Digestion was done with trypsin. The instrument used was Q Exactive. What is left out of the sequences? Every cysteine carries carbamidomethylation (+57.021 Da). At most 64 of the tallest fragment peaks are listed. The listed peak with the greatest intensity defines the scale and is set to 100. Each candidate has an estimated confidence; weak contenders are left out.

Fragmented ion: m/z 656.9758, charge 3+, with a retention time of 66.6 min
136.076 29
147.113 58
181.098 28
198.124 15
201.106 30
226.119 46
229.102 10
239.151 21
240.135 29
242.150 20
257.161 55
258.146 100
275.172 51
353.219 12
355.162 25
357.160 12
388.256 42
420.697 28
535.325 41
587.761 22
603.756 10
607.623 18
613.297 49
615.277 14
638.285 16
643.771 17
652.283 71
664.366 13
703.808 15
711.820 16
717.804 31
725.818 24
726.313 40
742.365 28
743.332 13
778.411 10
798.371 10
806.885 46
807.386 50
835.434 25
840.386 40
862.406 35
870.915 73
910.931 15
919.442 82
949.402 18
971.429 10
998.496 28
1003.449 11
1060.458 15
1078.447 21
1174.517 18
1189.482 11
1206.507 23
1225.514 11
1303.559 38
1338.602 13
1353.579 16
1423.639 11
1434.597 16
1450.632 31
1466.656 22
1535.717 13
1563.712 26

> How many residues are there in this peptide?
16 amino acid residues.

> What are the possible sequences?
{"MPQEVRDDYGNEFLQK": "confident"}

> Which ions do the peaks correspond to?
136.076 imm. Y
147.113 y1
198.124 int(PQ-CO)
201.106 a2
226.119 int(PQ)
229.102 b2
242.150 int(LQ)
257.161 y2-H2O
258.146 y2-NH3
275.172 y2
355.162 int(PQE)
357.160 b3
388.256 y3
535.325 y4
613.297 y15(3+)
664.366 y5
717.804 b12(2+)
742.365 y12(2+)
778.411 y6
798.371 y13-NH3(2+)
806.885 y13(2+)
807.386 y13(2+) isotope
835.434 y7
862.406 y14-NH3(2+)
870.915 y14(2+)
910.931 y15-NH3(2+)
919.442 y15(2+)
971.429 b8
998.496 y8
1434.597 b12